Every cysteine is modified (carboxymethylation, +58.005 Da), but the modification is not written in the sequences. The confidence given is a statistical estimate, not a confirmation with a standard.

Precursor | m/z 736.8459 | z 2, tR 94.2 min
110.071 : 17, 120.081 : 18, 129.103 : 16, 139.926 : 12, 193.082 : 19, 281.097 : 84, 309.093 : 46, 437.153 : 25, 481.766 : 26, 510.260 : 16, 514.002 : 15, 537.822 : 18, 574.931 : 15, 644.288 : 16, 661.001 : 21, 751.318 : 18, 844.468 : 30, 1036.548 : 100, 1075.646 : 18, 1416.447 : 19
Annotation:
* 193.082 = y2
* 1036.548 = y10
* 309.093 = b2
* 437.153 = b3
* 510.260 = y10-NH3^2
* 281.097 = a2
* 110.071 = H immonium
* 120.081 = F immonium
Top candidate: CFQPPIHQSLASS
Match probability: 90%
Competing matches: nothing close
Modified residues: only the fixed ones
Chemical formula: C64H97N17O21S
Mass error: +0.5 ppm
Bond coverage: 3 of 12
Protein's organism: Homo sapiens

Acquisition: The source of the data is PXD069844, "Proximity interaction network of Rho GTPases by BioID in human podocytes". Source organism: Homo sapiens. Conditions of this sample: material: immortalized podocytes, streptavidin pulldown; treatment: BioID bait Rac1; genotype: wild type. Proteins were proteolysed with trypsin. Acquisition was done on Orbitrap Fusion.